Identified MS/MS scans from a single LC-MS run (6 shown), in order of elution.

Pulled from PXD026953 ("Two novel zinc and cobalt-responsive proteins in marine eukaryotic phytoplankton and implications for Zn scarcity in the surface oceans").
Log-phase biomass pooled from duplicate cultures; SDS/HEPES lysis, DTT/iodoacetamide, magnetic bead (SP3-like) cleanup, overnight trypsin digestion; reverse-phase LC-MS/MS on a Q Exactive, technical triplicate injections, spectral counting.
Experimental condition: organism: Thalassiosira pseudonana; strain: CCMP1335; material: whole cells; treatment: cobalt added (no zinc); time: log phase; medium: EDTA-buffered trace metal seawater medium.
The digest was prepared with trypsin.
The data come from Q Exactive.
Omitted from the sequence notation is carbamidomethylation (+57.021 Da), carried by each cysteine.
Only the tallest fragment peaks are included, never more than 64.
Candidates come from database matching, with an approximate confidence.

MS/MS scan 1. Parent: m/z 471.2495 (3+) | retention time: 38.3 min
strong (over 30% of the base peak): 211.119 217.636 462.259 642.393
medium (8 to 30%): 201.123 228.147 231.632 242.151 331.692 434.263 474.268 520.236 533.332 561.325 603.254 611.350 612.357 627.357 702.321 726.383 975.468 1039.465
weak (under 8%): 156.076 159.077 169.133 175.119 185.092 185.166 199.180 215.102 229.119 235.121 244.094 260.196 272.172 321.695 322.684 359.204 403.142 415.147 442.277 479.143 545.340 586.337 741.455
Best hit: ARPHVTM[Oxidation]DDIIK
Estimated confidence: 99%
Calculated mass: 1410.7289 Da
Intensity explained: 47%
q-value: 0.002
Fragment assignments:
211.12 → b(2)-NH3
228.15 → b(2)
231.63 → b(4)²⁺
260.20 → y(2)
322.68 → b(6)-H2O²⁺
331.69 → b(6)²⁺
434.26 → a(4)
462.26 → b(4)
479.14 → int. TM[Oxidation]DD
520.24 → b(9)²⁺
533.33 → a(5)
561.33 → b(5)
975.47 → b(9)-CH4SO
1039.47 → b(9)

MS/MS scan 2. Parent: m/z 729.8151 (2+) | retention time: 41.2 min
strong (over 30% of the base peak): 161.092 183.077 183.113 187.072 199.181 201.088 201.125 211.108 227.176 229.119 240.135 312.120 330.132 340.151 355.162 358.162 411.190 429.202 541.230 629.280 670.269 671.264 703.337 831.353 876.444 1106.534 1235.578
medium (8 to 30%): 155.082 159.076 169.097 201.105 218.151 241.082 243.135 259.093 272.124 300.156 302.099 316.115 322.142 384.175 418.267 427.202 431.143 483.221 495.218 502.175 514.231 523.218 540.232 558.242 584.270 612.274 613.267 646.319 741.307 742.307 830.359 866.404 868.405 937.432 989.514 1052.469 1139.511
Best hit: EVEAEAPAADGEEAA
Estimated confidence: 99%
Calculated mass: 1457.6158 Da
Intensity explained: 43%
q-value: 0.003
Fragment assignments:
161.09 → y(2)
201.13 → a(2)
211.11 → b(2)-H2O
229.12 → b(2)
240.14 → int. APA
272.12 → y(3)-H2O
300.16 → int. VEA
302.10 → int. DGE
312.12 → int. EAE-H2O
316.12 → int. GEE
330.13 → int. EAE
340.15 → b(3)-H2O
355.16 → int. PAAD
358.16 → b(3)
411.19 → b(4)-H2O
429.20 → b(4)
431.14 → int. DGEE
540.23 → b(5)-H2O
541.23 → int. PAADGE
558.24 → b(5)
629.28 → b(6)
830.36 → y(9)
868.41 → b(9)

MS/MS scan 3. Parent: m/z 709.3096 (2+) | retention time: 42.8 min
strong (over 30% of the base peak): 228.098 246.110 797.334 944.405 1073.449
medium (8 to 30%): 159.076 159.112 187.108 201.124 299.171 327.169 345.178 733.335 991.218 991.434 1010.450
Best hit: TGSVEFTTEM[Oxidation]DGK
Estimated confidence: 90%
Calculated mass: 1416.6079 Da
Intensity explained: 82%
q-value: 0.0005
Fragment assignments:
159.08 → b(2)
187.11 → y(2)-NH3
228.10 → b(3)-H2O
246.11 → b(3)
327.17 → b(4)-H2O
345.18 → b(4)
733.34 → y(7)-CH4SO
797.33 → y(7)
944.41 → y(8)
1073.45 → y(9)

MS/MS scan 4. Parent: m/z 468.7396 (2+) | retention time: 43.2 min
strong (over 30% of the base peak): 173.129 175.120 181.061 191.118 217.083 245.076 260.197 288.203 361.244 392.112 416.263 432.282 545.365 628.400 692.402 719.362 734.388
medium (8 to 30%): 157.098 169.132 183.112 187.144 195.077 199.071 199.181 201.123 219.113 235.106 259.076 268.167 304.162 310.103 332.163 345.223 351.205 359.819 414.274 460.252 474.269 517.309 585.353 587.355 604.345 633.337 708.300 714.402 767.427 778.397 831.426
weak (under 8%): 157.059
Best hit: DEM[Oxidation]LATLK
Estimated confidence: 99%
Calculated mass: 935.4634 Da
Intensity explained: 38%
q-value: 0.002
Fragment assignments:
217.08 → a(2)
245.08 → b(2)
260.20 → y(2)
332.16 → int. M[Oxidation]LA
361.24 → y(3)
392.11 → b(3)
414.27 → y(4)-H2O
432.28 → y(4)
545.37 → y(5)
628.40 → y(6)-CH4SO
692.40 → y(6)

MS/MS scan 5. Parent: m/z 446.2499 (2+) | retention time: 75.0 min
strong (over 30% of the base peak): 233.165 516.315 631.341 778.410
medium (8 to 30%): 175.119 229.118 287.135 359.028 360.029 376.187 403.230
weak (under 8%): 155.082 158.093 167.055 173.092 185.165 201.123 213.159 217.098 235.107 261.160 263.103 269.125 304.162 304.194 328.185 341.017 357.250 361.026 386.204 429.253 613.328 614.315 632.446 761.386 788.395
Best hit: IFDLVER
Estimated confidence: 99%
Calculated mass: 890.4862 Da
Intensity explained: 86%
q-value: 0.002
Fragment assignments:
158.09 → y(1)-NH3
175.12 → y(1)
185.17 → int. LV-CO
201.12 → int. DL-CO
213.16 → int. LV
229.12 → int. DL
233.17 → a(2)
235.11 → int. FD-CO
261.16 → b(2)
263.10 → int. FD
287.14 → y(2)-NH3
304.16 → y(2)
328.19 → int. DLV
376.19 → b(3)
386.20 → y(3)-NH3
403.23 → y(3)
516.32 → y(4)
613.33 → y(5)-H2O
614.32 → y(5)-NH3
631.34 → y(5)
761.39 → y(6)-NH3
778.41 → y(6)

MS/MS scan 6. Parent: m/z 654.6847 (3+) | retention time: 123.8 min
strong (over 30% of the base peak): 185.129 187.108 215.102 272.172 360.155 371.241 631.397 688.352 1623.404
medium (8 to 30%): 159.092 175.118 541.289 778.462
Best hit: DVVSNIGLEQEFFLVPR
Estimated confidence: 90%
Calculated mass: 1961.0258 Da
Intensity explained: 63%
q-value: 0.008
Fragment assignments:
175.12 → y(1)
187.11 → a(2)
215.10 → b(2)
272.17 → y(2)
371.24 → y(3)
631.40 → y(5)
778.46 → y(6)